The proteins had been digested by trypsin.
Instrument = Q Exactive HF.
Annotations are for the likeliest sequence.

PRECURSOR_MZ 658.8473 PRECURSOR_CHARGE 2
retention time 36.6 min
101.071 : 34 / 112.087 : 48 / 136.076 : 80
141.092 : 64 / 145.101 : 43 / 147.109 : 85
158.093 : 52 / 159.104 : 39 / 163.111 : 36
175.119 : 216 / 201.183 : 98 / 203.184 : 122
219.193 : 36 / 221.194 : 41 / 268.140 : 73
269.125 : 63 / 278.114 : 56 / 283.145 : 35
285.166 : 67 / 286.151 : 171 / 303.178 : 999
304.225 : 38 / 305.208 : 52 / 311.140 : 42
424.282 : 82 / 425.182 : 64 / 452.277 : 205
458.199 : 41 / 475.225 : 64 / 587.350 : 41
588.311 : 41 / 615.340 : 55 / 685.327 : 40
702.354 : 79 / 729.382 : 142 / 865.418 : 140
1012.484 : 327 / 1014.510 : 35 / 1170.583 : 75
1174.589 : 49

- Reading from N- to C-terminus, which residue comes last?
  Arginine (R).

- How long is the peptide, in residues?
  The peptide has 8 residues.

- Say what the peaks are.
  175.119 y1+
303.178 y2+
475.225 y4+
588.311 y5+
702.354 y6+
865.418 y7+
452.277 b1+
615.340 b2+
729.382 b3+
1014.510 b6+
158.093 y1-NH3+
285.166 y2-H2O+
286.151 y2-NH3+
458.199 y4-NH3+
685.327 y6-NH3+
424.282 a1+
587.350 a2+
278.114 internal-YN
101.071 Q immonium
112.087 R-NH3 immonium
136.076 Y immonium

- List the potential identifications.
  {"[+304.2054]-FYNIGDQR": "99%"}